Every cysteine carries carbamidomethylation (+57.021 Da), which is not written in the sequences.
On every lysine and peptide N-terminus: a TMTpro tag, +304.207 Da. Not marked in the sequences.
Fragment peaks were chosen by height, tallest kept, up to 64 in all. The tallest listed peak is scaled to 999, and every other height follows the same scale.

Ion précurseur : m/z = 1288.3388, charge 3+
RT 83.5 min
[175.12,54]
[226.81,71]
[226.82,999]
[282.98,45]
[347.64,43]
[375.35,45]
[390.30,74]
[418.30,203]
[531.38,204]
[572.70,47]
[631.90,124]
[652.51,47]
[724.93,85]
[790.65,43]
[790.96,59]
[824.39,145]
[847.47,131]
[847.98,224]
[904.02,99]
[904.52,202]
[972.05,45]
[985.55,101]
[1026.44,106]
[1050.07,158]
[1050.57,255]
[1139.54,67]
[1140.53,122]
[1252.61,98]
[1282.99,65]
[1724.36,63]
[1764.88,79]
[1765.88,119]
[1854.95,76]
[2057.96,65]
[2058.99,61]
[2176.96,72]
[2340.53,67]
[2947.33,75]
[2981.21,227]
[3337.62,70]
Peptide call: ILPSKDGEMNIYEPTNSIIISDYGSNIDR
Est. probability: 90%
Next best: -
Modified residues: only the fixed ones
Calculated monoisotopic mass: 3861.9956 Da
Backbone bonds with an ion: 13 of 28
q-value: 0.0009
Protein: General secretion pathway protein D (gspD, Q6MMM9)
Species: Bdellovibrio bacteriovorus
Peak labels:
[175.12,54] <y1>
[226.81,71] <none>
[226.82,999] <none>
[282.98,45] <none>
[347.64,43] <none>
[375.35,45] <none>
[390.30,74] <a1>
[418.30,203] <b1>
[531.38,204] <b2>
[572.70,47] <none>
[631.90,124] <b6++>
[652.51,47] <none>
[724.93,85] <b8++>
[790.65,43] <none>
[790.96,59] <none>
[824.39,145] <y7>
[847.47,131] <b10++>
[847.98,224] <b10++ isotope>
[904.02,99] <b11++>
[904.52,202] <b11++ isotope>
[972.05,45] <none>
[985.55,101] <b12++>
[1026.44,106] <y9>
[1050.07,158] <b13++>
[1050.57,255] <b13++ isotope>
[1139.54,67] <y10>
[1140.53,122] <none>
[1252.61,98] <y11>
[1282.99,65] <none>
[1724.36,63] <none>
[1764.88,79] <y16>
[1765.88,119] <y16 isotope>
[1854.95,76] <none>
[2057.96,65] <none>
[2058.99,61] <none>
[2176.96,72] <none>
[2340.53,67] <none>
[2947.33,75] <none>
[2981.21,227] <none>
[3337.62,70] <none>

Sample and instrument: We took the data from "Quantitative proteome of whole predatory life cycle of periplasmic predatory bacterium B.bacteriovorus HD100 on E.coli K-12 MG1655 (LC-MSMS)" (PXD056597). Sample from Bdellovibrio bacteriovorus HD100. Sample details: strain: HD100 and K-12 MG1655; material: cell pellet; genotype: wild type; medium: Ca/HEPES buffer. Digest: trypsin. Note that the instrument was Orbitrap Fusion Lumos.